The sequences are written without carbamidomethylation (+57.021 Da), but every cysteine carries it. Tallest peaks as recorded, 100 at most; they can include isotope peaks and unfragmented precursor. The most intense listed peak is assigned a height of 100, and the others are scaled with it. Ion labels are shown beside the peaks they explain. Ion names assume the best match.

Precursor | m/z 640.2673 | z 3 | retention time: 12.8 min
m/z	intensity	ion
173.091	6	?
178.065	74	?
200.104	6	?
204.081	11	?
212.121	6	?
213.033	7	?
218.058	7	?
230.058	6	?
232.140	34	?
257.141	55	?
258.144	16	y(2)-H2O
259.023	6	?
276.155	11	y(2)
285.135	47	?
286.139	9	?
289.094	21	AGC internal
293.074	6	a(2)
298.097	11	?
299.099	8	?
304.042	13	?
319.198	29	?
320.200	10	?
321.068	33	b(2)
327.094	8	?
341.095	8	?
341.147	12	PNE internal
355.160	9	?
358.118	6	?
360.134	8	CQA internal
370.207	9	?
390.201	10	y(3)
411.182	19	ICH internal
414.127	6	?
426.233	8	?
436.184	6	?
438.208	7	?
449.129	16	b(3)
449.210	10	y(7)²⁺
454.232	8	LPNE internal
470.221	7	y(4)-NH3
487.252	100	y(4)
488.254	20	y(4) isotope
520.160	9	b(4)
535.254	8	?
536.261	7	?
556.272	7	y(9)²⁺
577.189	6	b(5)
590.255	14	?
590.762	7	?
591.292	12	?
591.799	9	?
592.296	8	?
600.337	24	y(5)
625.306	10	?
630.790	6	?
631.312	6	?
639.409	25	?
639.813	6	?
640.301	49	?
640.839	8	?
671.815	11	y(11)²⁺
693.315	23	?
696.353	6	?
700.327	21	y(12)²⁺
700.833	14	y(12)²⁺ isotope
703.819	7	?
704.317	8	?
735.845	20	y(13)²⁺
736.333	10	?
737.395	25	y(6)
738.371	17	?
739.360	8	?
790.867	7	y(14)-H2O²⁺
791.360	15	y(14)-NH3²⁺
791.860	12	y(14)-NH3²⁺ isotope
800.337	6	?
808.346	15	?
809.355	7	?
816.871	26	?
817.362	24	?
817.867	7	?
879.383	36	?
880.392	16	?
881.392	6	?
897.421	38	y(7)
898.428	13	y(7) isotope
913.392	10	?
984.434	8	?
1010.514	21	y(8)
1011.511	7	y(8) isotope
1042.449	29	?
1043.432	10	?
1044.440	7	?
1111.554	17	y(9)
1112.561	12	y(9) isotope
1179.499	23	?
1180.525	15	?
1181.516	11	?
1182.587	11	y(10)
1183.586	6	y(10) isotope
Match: CCQAGCATICHLPNEK, probability 0.90
Calculated mass: 1917.7954 Da; Share of listed intensity explained: 39%; Cleavages seen: 13 of 15; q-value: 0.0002; Protein: WAP four-disulfide core domain protein 2 (G9KXZ9); Residues whose order the peaks leave open: E15-K16

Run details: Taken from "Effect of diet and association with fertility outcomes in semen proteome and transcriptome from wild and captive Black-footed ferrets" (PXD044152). In terms of species, the sample is from Mustela nigripes. The proteins had been digested by trypsin.